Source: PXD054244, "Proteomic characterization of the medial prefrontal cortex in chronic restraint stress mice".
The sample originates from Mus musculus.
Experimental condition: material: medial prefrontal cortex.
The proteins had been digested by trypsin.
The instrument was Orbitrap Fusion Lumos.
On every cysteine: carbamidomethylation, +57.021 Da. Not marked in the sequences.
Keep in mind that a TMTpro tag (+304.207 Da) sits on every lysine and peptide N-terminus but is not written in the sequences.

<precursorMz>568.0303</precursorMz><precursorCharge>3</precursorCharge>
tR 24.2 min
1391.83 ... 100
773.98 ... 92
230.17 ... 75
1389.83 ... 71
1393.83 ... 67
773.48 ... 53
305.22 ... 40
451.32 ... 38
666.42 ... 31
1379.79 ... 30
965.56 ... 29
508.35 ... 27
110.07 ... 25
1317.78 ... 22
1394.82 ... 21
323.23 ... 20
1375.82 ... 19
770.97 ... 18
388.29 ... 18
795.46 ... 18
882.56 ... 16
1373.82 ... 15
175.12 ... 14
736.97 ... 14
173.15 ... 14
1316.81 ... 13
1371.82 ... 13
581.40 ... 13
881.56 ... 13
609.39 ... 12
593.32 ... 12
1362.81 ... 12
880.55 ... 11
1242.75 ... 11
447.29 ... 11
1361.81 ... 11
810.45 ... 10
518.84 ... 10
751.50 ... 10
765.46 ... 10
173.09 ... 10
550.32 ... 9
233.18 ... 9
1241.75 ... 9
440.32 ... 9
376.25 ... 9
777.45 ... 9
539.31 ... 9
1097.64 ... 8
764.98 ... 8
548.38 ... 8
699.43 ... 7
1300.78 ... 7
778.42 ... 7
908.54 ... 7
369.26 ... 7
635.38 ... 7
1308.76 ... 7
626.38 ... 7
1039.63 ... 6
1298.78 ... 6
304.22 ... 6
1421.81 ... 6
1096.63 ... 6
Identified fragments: 451.32 [y1] | 508.35 [y2] | 609.39 [y3] | 666.42 [y4] | 795.46 [y5] | 908.54 [y6] | 965.56 [y7] | 369.26 [b1^2] | 518.84 [b4^2] | 626.38 [b7^2] | 777.45 [y5-H2O] | 778.42 [y5-NH3] | 305.22 [tag ion]
Interpretation: KGLEGTGK
Probability: 0.99
PTMs: only the fixed ones
Formula: C57[13C]21H135N13[15N]6O21
Precursor mass error: +4.9 ppm
Backbone bonds with an ion: 7 of 7
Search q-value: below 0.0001
Protein match: Cholesin (Chlsn, Q9CXL3)
Measured neutral mass: 1701.069 Da
Order taken from the database: none